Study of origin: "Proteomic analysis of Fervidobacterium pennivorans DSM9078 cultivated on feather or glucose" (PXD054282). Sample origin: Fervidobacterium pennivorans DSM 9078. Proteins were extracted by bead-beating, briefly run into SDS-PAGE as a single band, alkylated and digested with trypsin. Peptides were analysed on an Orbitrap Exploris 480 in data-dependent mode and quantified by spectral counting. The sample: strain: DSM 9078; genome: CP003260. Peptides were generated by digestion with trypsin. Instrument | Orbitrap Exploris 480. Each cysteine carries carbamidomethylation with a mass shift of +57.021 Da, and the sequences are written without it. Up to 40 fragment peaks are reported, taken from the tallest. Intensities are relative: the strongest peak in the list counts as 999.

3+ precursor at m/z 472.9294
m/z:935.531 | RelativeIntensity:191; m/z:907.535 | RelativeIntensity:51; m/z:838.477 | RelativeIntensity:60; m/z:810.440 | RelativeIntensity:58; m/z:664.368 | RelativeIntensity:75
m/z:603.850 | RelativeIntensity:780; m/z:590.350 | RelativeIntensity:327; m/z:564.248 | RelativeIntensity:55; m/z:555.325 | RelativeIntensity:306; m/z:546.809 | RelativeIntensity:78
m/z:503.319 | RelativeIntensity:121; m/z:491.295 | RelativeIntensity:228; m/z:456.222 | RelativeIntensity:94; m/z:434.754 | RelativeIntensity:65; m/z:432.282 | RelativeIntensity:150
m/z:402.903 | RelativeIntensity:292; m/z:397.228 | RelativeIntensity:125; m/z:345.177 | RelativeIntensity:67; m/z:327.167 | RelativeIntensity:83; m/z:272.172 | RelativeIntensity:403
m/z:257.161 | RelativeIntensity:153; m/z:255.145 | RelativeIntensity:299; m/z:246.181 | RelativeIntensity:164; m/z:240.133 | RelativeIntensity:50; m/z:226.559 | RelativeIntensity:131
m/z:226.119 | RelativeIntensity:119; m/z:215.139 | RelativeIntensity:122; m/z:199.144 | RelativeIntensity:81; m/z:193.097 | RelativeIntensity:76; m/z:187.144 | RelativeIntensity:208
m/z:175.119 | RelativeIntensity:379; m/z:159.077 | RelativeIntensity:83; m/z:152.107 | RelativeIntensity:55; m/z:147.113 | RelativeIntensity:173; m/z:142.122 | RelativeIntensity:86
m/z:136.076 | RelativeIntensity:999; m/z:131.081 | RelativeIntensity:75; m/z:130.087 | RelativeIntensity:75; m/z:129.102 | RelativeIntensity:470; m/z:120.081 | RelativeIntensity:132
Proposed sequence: YKLTTGYSASVVK [confident]
Modifications: none; Formula: C65H105N15O20; Calculated mass: 1415.7660 Da; Precursor error: +0.2 ppm; Intensity explained: 36%; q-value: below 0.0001; Taxon: Fervidobacterium pennivorans; Precursor neutral mass: 1415.766 Da
What each peak is: y1 147.11 | y2 246.18 | y4 432.28 | y5 503.32 | y6 590.35 | y8 810.44 | b6 664.37 | y1-H2O 129.10 | y1-NH3 130.09 | internal-SASV 345.18 | imm. Y 136.08